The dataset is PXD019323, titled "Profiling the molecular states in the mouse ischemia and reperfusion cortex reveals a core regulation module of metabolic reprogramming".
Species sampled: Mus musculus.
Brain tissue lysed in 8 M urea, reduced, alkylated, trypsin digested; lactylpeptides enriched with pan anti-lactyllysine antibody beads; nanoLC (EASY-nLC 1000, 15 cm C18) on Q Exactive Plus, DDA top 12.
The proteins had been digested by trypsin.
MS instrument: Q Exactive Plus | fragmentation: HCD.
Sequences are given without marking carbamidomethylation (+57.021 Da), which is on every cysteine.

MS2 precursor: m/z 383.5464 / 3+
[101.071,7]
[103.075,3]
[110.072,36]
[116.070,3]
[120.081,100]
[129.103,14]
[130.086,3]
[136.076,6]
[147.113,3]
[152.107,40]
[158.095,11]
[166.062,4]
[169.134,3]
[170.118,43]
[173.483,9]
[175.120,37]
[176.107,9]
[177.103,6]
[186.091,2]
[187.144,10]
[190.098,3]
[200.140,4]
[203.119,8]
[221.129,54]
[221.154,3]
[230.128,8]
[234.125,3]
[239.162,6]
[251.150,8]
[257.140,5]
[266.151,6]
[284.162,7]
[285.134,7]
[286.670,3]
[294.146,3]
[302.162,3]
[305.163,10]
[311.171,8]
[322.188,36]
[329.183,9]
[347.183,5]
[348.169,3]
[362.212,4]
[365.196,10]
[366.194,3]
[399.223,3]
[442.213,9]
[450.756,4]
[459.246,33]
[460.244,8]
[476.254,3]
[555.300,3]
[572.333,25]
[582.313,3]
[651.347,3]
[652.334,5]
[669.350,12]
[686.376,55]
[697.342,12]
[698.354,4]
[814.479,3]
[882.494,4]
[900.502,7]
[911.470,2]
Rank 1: TFK(hib)NLHFR [probable]
Molecular formula: C54H81N15O13
Monoisotopic mass: 1147.6138 Da
Share of listed intensity explained: 63%
Residues the ladder does not order: T1-F2
Peak labels: {"immonium F": 120.081, "y5+": 686.376, "a2+": 221.129, "y1+": 175.120, "immonium H": 110.072, "y2+": 322.188, "y3+": 459.246, "y4+": 572.333, "y5-NH3+": 669.350, "y1-NH3+": 158.095, "y2-NH3+": 305.163, "internal-NLH": 365.196, "internal-K(hib)N": 329.183, "internal-LH": 251.150, "y3++": 230.128, "y6+": 900.502, "internal-HF": 285.134, "internal-HF-CO": 257.140, "y6++": 450.756, "internal-FK(hib)": 362.212, "y4-NH3+": 555.300, "internal-FK(hib)N": 476.254, "y4++": 286.670}